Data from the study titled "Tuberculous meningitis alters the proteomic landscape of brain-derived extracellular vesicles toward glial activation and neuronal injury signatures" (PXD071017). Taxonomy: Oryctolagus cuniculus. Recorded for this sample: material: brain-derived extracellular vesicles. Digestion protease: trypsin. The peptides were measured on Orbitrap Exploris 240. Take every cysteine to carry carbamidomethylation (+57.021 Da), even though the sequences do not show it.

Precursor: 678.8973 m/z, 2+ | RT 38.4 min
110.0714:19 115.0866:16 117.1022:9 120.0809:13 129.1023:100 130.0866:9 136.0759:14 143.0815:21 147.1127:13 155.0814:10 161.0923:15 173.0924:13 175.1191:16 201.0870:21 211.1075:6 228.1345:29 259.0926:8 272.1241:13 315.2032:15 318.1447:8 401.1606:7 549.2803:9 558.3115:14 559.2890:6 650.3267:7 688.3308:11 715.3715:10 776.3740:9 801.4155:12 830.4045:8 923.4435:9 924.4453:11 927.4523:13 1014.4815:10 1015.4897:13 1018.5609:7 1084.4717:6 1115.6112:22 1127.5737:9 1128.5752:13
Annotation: {"y1 +K": 147.1127, "y3 +PA": 315.2032, "y9": 1018.5609, "y10 +P": 1115.6112, "y10 2+": 558.3115, "y1-H2O": 129.1023, "y1-NH3": 130.0866, "Y immonium": 136.0759}
Interpretation: LKPGYLQELPAK
Probability correct: 0.90
Modified residues: none; Elemental formula: C64H105N15O17; Theoretical neutral mass: 1355.7813 Da; Matched intensity: 34%; Bond coverage: 4 of 11; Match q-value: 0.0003; From protein: Glutathione S-transferase (GSTM2, G1TNI4); Position in protein: 123-134; Organism: Oryctolagus cuniculus; Observed mass: 1355.780 Da; Stretches of unproven order: L1-K2, G4-L9, P10-A11
Probably co-isolated: VQISPDSGGLPER [z=2] - y1 175.1191, b2 228.1345, y7 715.3715, y8 830.4045, y9 927.4523, y10 1014.4815, y11 1127.5737